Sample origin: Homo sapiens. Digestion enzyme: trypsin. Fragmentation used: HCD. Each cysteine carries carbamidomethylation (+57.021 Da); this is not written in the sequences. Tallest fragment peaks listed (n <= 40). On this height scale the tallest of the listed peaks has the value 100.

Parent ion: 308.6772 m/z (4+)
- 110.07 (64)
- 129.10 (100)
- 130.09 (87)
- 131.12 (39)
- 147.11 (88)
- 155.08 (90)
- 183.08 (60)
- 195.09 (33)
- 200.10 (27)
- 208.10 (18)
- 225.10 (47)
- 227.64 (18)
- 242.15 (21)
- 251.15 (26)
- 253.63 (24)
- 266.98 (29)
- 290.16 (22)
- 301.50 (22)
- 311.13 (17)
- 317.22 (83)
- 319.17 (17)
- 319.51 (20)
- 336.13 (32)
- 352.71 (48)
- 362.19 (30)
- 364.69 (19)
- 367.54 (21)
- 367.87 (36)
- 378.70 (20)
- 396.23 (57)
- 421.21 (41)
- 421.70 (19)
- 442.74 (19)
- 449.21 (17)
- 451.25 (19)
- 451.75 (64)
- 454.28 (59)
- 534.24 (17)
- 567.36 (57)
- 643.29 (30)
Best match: LQAQSHLHGIK [firm]
Modifications: none; Calculated monoisotopic mass: 1230.6833 Da; Precursor error: -2.9 ppm; Intensity explained: 58%; Protein match: Mitochondrial brown fat uncoupling protein 1 (UCP1, P25874); Position in protein: 141-151; Measured neutral mass: 1230.680 Da; Order not shown by the fragments: L1-Q2, A3-Q4, G9-I10
Peak labels: {"110.07": "immonium H", "129.10": "y1-H2O", "130.09": "y1-NH3", "147.11": "y1", "195.09": "int HG", "200.10": "int QA", "225.10": "int SH", "227.64": "y4++", "242.15": "b2", "251.15": "int HL", "317.22": "y3", "352.71": "y6++", "396.23": "y7++", "451.25": "y8-H2O++", "451.75": "y8-NH3++", "454.28": "y4", "567.36": "y5"}